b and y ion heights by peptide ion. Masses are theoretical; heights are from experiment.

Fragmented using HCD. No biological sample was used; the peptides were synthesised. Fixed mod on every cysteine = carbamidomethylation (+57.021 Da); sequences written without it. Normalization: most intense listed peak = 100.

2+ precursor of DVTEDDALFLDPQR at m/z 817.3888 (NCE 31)
175.119 6 y1
215.103 16 b2
303.178 2 y2
316.150 8 b3
400.230 100 y3
445.193 2 b4
515.257 25 y4
560.220 2 b5
628.341 19 y5
675.247 2 b6
746.284 6 b7
775.410 37 y6
859.368 3 b8
888.494 16 y7
959.531 8 y8
1006.436 1 b9
1074.558 7 y9
1189.585 12 y10
1318.627 6 y11
1419.675 5 y12

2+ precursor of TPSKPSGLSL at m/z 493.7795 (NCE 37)
132.102 78 y1
199.108 28 b2
219.134 100 y2
286.140 6 b3
384.716 2 b8++
414.235 20 b4
443.256 10 y9++
511.287 6 b5
573.324 36 y6
598.320 4 b6
655.341 12 b7
701.419 7 y7
768.425 17 b8
788.451 26 y8
855.457 7 b9
885.504 7 y9

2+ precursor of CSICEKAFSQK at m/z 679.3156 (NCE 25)
147.113 45 y1
248.070 39 b2
275.171 13 y2
361.154 30 b3
362.203 35 y3
499.242 14 y8++
509.272 24 y4
521.185 14 b4
555.784 51 y9++
580.309 33 y5
599.300 23 y10++
606.263 6 b10++
650.227 16 b5
708.404 39 y6
778.322 11 b6
837.446 35 y7
849.359 18 b7
996.428 28 b8
997.477 100 y8
1083.460 15 b9
1110.561 34 y9
1211.518 24 b10

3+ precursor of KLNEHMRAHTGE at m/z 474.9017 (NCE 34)
148.060 48 y1
205.082 28 y2
306.130 13 y3
469.717 22 y8++
559.288 46 b9++
591.259 73 y10++
647.802 100 y11++
670.327 13 y6

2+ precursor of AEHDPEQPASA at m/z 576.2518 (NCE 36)
177.087 45 y2
201.087 2 b2
248.124 4 y3
275.616 1 b5++
338.146 23 b3
340.138 10 b6++
345.177 35 y4
404.167 17 b7++
452.693 14 b8++
453.173 100 b4
488.212 1 b9++
550.226 13 b5
679.268 40 b6
807.327 97 b7
904.380 2 b8
975.417 5 b9

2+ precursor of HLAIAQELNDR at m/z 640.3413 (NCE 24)
175.119 9 y1
251.150 94 b2
290.146 1 y2
322.187 19 b3
404.189 2 y3
435.271 21 b4
479.751 1 y8++
506.309 9 b5
517.273 6 y4
571.812 3 y10++
634.367 3 b6
646.315 6 y5
763.410 4 b7
774.374 12 y6
845.411 32 y7
876.494 2 b8
958.495 27 y8
990.537 1 b9
1029.532 100 y9
1105.564 5 b10
1142.616 17 y10

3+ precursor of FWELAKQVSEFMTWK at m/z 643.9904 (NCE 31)
147.113 25 y1
333.192 25 y2
334.155 67 b2
434.240 24 y3
463.198 17 b3
565.280 22 y4
576.282 6 b4
609.811 5 b10++
642.326 25 y10++
677.845 17 y11++
712.349 20 y5
734.387 35 y12++
798.908 100 y13++
841.391 20 y6
891.948 24 y14++
892.429 36 b14++
903.472 17 b7
928.423 62 y7
1027.492 24 y8
1155.550 27 y9
1283.645 5 y10

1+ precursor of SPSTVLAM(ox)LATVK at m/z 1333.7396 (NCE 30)
347.229 36 y3
472.240 57 b5
531.350 43 y5
585.324 74 b6
656.361 100 b7
678.385 59 y6
749.423 48 y7
803.397 67 b8
916.481 74 b9
987.518 42 b10

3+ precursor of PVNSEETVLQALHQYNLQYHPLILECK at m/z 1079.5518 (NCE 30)
147.113 5 y1
197.128 57 b2
307.143 28 y2
311.171 50 b3
398.203 9 b4
436.186 8 y3
527.246 11 b5
549.270 40 y4
656.289 22 b6
662.354 12 y5
856.405 19 b8
872.491 100 y7
969.489 22 b9
978.493 29 y15++
1009.550 21 y8
1035.036 8 y16++
1070.554 50 y17++
1097.547 7 b10
1172.613 8 y9
1191.125 36 y19++
1291.183 12 y21++
1300.672 11 y10
1355.705 20 y22++
1463.742 7 y24++
1520.763 25 y25++
1690.862 8 y13

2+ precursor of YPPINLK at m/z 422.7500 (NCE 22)
147.113 2 y1
260.197 1 y2
261.123 26 b2
292.692 8 y5++
341.218 71 y6++
374.240 3 y3
487.324 1 y4
584.377 100 y5
681.429 17 y6
698.387 1 b6